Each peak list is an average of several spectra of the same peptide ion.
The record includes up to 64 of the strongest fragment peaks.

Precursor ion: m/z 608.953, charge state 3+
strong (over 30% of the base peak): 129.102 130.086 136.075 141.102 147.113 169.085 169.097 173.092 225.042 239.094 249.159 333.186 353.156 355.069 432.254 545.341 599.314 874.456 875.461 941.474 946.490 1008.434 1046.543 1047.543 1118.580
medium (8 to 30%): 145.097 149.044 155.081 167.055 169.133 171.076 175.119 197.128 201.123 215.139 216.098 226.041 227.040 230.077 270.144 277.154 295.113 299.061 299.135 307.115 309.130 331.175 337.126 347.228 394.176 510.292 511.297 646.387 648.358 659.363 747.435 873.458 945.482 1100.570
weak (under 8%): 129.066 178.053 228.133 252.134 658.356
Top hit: TDLNDTESDSTTLVASR (confidence 0.90)
Mods: none; Elemental formula: C72H121N21O34; Calculated mass: 1823.8385 Da; Intensity explained: 9%; Backbone bonds with an ion: 6 of 16; Order taken from the database: T1-S10, A15-S16
Assignments:
* 175.119 = y1
* 333.186 = y3
* 432.254 = y4
* 545.341 = y5
* 646.387 = y6
* 747.435 = y7

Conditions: The sample is from Escherichia coli. Ion dissociation was performed by HCD.